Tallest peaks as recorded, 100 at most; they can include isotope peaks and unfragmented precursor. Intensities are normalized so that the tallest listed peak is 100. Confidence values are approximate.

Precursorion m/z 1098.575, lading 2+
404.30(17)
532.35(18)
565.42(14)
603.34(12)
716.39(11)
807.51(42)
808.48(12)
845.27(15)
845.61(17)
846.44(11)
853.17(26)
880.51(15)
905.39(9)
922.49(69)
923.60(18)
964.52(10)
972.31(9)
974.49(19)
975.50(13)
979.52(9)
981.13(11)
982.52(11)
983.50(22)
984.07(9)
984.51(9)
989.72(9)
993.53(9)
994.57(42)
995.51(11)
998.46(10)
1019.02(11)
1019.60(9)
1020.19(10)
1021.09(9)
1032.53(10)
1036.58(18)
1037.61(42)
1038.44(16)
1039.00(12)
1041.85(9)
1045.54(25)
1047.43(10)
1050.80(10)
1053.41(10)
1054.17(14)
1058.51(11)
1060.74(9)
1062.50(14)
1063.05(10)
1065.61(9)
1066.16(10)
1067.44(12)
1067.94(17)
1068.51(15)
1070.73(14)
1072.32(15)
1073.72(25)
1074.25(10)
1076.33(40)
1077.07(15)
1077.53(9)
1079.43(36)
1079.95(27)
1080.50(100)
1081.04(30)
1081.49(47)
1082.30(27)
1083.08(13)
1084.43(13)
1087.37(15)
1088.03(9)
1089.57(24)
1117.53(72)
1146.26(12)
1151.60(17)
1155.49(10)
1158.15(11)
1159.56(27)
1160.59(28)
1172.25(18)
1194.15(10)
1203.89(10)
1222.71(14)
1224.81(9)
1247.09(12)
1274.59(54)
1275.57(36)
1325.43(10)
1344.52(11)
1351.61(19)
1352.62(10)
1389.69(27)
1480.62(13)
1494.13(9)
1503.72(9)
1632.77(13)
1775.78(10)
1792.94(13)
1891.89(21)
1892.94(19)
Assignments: b1 (404.30) | b2 (532.35) | y2 (565.42) | b3 (603.34) | b4 (716.39) | y4 (807.51) | y4 M+1 (808.48) | b5 (845.61) | b5 M+1 (846.44) | y5 (922.49) | y5 M+1 (923.60) | b6 (974.49) | b6 M+1 (975.50) | y6 (1037.61) | y6 M+1 (1038.44) | b7 (1045.54) | p-H2O^2 (1089.57) | y7 (1151.60) | b8 (1159.56) | y8 (1222.71) | b9 (1274.59) | b9 M+1 (1275.57) | y9 (1351.61) | y9 M+1 (1352.62) | b10 (1389.69) | y10 (1480.62) | y13-NH3 (1775.78) | y13 (1792.94)
Putative peptide: (itraq8)-VQALEEANN(deam)DLENK(itraq8) [likely]; or (itraq8)-VQALEEAN(deam)NDLENK(itraq8) [unlikely]
Same sequence; the site is what is uncertain.
Observed mass: 2195.135 Da

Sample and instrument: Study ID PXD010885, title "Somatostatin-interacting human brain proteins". Sampled organism(s): Homo sapiens. The sample: material: brain frontal lobe extract; clinical group: non-dementia postmortem; extract: streptavidin affinity capture eluate with biotinylated somatostatin peptide baits; mixed baits: SST28, SST14, SST14Δ7–10 control. Proteins were digested with trypsin. Instrument and fragmentation method: Orbitrap Fusion ETD, CID. Low-resolution MS/MS; allow 0.5 m/z on fragment masses.